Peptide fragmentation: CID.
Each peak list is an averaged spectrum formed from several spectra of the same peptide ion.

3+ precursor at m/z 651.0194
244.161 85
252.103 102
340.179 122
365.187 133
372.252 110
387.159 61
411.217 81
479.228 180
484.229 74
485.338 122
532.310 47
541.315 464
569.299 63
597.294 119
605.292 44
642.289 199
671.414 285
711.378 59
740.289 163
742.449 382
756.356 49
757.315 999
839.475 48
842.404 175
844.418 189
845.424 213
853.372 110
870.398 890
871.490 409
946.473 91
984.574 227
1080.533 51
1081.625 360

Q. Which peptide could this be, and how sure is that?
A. NHINYDIPLEAWIKPK (0.99)

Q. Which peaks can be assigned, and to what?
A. 244.161 (y2) | 372.252 (y3) | 485.338 (y4) | 671.414 (y5) | 742.449 (y6) | 871.490 (y7) | 984.574 (y8) | 1081.625 (y9) | 541.315 (y9(2+)) | 252.103 (b2) | 365.187 (b3) | 479.228 (b4) | 642.289 (b5) | 757.315 (b6) | 870.398 (b7) | 484.229 (b8(2+)) | 1080.533 (b9) | 605.292 (b10(2+)) | 532.310 (y9-H2O(2+)) | 740.289 (b6-NH3) | 853.372 (b7-NH3) | 845.424 (b14-H2O(2+)) | 842.404 (a7) | 340.179 (int. PLE) | 387.159 (int. EAW) | 411.217 (int. PLEA) | 597.294 (int. PLEAW)

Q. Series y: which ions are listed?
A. y2, y3, y4, y5, y6, y7, y8 and y9.

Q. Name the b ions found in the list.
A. b2, b3, b4, b5, b6, b7, b8, b9 and b10.